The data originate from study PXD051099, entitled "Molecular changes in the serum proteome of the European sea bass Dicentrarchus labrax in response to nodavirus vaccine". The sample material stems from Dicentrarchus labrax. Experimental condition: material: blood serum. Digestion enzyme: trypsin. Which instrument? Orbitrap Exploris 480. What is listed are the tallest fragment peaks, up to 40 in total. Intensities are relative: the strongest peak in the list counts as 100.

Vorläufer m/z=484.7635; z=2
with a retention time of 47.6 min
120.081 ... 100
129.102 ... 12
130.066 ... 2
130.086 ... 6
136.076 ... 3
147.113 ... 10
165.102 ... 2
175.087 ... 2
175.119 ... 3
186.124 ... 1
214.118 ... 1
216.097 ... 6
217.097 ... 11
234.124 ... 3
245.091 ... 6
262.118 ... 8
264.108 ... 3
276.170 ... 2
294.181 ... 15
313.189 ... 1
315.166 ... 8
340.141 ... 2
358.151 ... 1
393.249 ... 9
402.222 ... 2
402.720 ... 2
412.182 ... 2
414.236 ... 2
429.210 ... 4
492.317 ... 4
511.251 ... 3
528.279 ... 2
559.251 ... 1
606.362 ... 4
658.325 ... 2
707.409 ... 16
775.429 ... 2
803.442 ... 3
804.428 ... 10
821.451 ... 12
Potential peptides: {"FNTNVVFK": "confident, 99%"}
Precursor error: -0.3 ppm
Explained intensity: 87%
Bond coverage: 7 of 7
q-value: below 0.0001
Neutral mass: 967.512 Da
Order taken from the database: none
Ion assignments: imm. F at 120.081, y1-H2O at 129.102, y1-NH3 at 130.086, y1 at 147.113, internal NV-CO at 186.124, internal NV at 214.118, internal NT at 216.097, a2 at 234.124, b2-NH3 at 245.091, b2 at 262.118, y2-H2O at 276.170, y2 at 294.181, internal NVV at 313.189, internal TNV at 315.166, y3 at 393.249, y7-H2O++ at 402.222, y7-NH3++ at 402.720, internal TNVV at 414.236, internal NTNV at 429.210, y4 at 492.317, b5-NH3 at 559.251, y5 at 606.362, b6-NH3 at 658.325, y6 at 707.409, y7-H2O at 803.442, y7-NH3 at 804.428, y7 at 821.451